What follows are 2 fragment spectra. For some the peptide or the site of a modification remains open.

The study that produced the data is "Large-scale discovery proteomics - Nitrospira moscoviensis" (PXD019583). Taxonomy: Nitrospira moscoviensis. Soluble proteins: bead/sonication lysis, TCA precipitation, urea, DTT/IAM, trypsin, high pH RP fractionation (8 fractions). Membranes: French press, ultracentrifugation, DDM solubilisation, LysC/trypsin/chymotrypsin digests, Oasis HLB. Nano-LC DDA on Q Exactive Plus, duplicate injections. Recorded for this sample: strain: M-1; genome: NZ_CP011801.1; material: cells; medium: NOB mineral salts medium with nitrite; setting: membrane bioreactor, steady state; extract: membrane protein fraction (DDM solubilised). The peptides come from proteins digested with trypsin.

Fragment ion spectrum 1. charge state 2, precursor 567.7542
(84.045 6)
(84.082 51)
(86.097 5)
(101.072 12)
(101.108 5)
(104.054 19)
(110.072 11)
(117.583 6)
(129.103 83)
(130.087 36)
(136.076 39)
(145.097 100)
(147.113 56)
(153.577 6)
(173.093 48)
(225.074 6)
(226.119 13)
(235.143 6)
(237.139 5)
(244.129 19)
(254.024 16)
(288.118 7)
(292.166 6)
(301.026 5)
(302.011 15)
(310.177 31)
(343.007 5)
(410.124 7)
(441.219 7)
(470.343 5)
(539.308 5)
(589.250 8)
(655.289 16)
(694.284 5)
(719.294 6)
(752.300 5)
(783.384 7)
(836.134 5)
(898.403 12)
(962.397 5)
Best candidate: TADKM(ox)MMYK
Estimated probability: 0.55
Other contenders: TADKMM(ox)MYK, 0.40
Source protein: Glutamine synthetase (glnA, A0A0K2G9R8)
Position in protein: 230-238
Fragment assignments (first sequence):
| m/z | ion |
|---|---|
| 147.113 | y1 |
| 310.177 | y2 |
| 441.219 | y3 |
| 719.294 | y5 |
| 173.093 | b2 |
| 288.118 | b3 |
| 694.284 | b6 |
| 129.103 | y1-H2O |
| 130.087 | y1-NH3 |
| 292.166 | y2-H2O |
| 145.097 | a2 |
| 244.129 | int. DK |
| 410.124 | int. M(ox)MM |
| 84.082 | immonium K-NH3 |
| 101.108 | immonium K |
| 104.054 | immonium M |
| 136.076 | immonium Y |

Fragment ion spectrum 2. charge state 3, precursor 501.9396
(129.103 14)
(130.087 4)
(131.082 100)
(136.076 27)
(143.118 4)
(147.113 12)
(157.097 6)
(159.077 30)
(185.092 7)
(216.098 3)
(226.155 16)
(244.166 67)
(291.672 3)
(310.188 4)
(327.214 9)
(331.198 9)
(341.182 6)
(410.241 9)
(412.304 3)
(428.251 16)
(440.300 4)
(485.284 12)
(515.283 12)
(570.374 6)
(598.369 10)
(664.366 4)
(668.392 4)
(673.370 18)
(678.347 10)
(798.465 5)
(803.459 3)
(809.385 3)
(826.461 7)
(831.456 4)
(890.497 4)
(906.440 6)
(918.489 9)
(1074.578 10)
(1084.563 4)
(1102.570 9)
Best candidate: SAGIRIPMYSPSPK
Estimated probability: 0.99
Formula: C67H110N18O19S
Bonds covered: 11 of 13
Source protein: Glutamine synthetase (glnA, A0A0K2G9R8)
Position in protein: 339-352
Fragment assignments:
| m/z | ion |
|---|---|
| 147.113 | y1 |
| 244.166 | y2 |
| 331.198 | y3 |
| 428.251 | y4 |
| 515.283 | y5 |
| 678.347 | y6 |
| 809.385 | y7 |
| 906.440 | y8 |
| 673.370 | y12(2+) |
| 159.077 | b2 |
| 216.098 | b3 |
| 485.284 | b5 |
| 598.369 | b6 |
| 826.461 | b8 |
| 129.103 | y1-H2O |
| 130.087 | y1-NH3 |
| 226.155 | y2-H2O |
| 157.097 | y3-H2O(2+) |
| 410.241 | y4-H2O |
| 664.366 | y12-H2O(2+) |
| 131.082 | a2 |
| 570.374 | a6 |
| 798.465 | a8 |
| 185.092 | int. SP |
| 327.214 | int. GIR |
| 440.300 | int. GIRI |
| 136.076 | immonium Y |